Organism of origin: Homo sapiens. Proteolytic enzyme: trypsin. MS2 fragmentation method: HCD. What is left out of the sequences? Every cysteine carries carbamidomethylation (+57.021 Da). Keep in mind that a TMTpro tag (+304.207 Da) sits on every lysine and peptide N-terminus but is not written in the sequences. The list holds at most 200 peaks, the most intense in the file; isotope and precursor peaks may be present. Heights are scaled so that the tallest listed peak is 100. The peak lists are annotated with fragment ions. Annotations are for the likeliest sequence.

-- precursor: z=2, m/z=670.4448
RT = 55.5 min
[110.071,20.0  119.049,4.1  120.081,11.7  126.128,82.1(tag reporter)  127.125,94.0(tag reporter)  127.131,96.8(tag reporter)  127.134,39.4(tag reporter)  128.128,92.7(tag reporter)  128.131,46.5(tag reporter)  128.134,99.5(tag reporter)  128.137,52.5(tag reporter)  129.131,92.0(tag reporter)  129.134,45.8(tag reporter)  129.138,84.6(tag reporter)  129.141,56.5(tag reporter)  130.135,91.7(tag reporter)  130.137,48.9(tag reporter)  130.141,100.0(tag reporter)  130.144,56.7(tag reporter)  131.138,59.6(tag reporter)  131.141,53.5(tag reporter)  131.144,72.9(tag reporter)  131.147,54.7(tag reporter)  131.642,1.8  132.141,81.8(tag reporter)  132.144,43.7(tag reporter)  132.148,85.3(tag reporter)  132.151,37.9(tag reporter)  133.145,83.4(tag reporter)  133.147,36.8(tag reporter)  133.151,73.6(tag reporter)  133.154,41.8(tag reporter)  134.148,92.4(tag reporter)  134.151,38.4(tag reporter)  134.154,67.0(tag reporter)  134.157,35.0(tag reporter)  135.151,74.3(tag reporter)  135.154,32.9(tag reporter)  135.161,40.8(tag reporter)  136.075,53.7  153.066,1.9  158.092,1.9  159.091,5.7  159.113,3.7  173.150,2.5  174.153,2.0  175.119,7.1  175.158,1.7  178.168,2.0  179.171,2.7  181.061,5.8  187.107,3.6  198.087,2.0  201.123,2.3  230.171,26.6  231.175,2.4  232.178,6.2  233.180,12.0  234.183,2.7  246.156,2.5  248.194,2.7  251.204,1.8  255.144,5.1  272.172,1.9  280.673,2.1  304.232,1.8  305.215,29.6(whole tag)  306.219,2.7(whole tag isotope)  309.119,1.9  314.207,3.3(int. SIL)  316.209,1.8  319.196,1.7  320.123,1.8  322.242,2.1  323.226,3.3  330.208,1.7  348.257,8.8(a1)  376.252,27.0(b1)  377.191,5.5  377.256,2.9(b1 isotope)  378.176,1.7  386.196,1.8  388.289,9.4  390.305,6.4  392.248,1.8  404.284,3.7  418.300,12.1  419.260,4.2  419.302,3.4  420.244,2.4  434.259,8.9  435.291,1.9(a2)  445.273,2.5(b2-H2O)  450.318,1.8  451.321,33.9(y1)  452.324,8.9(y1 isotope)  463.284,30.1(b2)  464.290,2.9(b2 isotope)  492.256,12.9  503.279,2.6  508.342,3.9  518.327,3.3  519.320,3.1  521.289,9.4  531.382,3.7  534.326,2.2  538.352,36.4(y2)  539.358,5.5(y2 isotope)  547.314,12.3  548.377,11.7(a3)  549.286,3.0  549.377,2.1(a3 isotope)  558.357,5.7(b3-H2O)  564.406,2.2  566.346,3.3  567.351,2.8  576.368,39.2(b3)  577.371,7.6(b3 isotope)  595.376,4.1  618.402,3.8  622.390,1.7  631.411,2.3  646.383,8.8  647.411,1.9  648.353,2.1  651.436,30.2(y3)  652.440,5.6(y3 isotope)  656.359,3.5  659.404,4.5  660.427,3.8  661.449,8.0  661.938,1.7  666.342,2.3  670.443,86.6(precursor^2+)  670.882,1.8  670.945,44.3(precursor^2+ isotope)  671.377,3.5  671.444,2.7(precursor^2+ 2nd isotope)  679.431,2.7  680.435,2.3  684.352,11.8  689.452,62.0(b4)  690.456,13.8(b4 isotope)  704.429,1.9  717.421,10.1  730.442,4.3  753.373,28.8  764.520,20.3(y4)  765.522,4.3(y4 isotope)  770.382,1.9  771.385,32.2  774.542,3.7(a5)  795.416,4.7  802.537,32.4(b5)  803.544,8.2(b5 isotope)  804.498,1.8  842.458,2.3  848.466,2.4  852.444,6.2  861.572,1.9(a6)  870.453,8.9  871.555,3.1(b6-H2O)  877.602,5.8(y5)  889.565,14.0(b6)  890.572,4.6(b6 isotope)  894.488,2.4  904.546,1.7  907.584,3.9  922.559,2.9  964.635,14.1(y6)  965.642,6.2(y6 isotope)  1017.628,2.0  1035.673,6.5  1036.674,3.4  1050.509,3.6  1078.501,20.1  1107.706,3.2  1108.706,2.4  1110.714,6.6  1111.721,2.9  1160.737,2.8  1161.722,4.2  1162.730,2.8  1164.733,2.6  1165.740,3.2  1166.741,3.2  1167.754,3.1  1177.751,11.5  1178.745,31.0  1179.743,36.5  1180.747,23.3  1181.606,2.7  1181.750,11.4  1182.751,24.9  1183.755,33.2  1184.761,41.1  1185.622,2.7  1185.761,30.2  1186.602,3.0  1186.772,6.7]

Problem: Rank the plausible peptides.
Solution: ASILLSK, 0.90; or ASLLLSK, 0.05
These differ only by I and L, which have the same mass.

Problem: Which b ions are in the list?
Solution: b1, b2, b3, b4, b5 and b6.

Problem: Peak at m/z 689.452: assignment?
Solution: m/z 689.452 is assigned as b4, that is, the first 4 residues (ASIL), charge 1+.

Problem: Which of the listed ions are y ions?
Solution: y1, y2, y3, y4, y5 and y6.

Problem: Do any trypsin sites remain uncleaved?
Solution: The peptide contains none.